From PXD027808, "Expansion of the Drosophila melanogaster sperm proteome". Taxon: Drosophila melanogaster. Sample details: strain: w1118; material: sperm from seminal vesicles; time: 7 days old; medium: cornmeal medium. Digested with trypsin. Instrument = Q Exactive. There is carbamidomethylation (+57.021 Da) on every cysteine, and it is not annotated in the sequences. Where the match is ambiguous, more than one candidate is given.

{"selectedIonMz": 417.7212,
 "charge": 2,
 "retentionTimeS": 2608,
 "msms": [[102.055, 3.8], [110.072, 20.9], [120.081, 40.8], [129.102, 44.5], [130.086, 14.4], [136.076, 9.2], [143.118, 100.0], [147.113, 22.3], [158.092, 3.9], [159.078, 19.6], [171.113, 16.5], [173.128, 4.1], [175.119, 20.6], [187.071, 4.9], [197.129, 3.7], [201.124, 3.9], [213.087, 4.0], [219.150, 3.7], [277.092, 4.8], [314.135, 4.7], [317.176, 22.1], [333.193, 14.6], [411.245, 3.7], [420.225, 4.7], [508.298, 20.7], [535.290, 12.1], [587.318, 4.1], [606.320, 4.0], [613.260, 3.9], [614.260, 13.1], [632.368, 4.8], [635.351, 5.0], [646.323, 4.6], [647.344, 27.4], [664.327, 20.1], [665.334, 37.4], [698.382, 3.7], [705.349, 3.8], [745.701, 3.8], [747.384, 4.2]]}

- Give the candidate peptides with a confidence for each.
  1) GIETTWK (0.90)

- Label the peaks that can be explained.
  102.055 (imm(E)), 129.102 (y1-H2O), 130.086 (y1-NH3), 143.118 (a2), 147.113 (y1), 171.113 (b2), 333.193 (y2), 535.290 (y4), 646.323 (y5-H2O), 664.327 (y5)

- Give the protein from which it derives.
  Dynein heavy chain at 16F (Dhc16F, Q9VWZ3), residues 973 to 979.

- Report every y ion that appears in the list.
  y1, y2, y4 and y5.